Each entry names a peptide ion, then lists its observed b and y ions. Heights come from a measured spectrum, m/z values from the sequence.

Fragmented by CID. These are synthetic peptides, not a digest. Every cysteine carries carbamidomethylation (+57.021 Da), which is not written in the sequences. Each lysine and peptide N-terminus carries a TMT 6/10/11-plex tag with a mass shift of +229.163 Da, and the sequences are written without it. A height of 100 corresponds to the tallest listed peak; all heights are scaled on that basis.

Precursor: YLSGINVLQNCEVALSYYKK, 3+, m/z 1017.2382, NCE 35
367.270 3 y2++
376.276 16 y1+
393.234 19 b1+
448.802 5 y3++
506.318 23 b2+
530.334 8 y4++
573.850 21 y5++
593.350 16 b3+
630.392 24 y6++
650.371 28 b4+
665.910 16 y7++
715.445 26 y8++
733.534 26 y2+
763.455 43 b5+
779.966 8 y9++
859.981 14 y10++
877.498 53 b6+
896.597 45 y3+
917.003 36 y11++
976.567 92 b7+
981.032 28 y12++
1037.574 35 y13++
1059.660 42 y4+
1087.108 9 y14++
1089.651 70 b8+
1144.130 26 y15++
1146.692 100 y5+
1200.672 13 y16++
1217.709 50 b9+
1229.182 32 y17++
1259.776 54 y6+
1272.698 58 y18++
1329.240 55 y19++
1330.813 70 y7+
1331.752 51 b10+
1337.719 50 b19++
1429.882 22 y8+
1491.783 4 b11+
1558.925 9 y9+
1620.825 13 b12+
1718.955 9 y10+
1719.894 14 b13+
1790.931 10 b14+
1832.998 10 y11+
1904.015 9 b15+
1961.057 5 y12+
1991.047 2 b16+

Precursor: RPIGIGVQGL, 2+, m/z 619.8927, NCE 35
317.182 4 y3+
383.760 3 b5++
386.271 12 b1+
412.271 11 b6++
461.805 15 b7++
473.272 2 y5+
483.324 1 b2+
525.835 100 b8++
554.345 99 b9++
586.356 8 y6+
596.408 11 b3+
643.377 2 y7+
653.430 6 b4+
766.514 9 b5+
823.535 9 b6+
853.514 10 y9+
922.604 22 b7+
1050.662 4 b8+
1107.684 2 b9+

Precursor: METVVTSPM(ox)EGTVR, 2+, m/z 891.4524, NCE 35
432.257 50 y4+
490.253 50 b2+
591.301 50 b3+
690.369 75 b4+
789.438 100 b5+
805.387 25 y7+
977.518 25 b7+
993.467 25 y9+
1092.535 50 y10+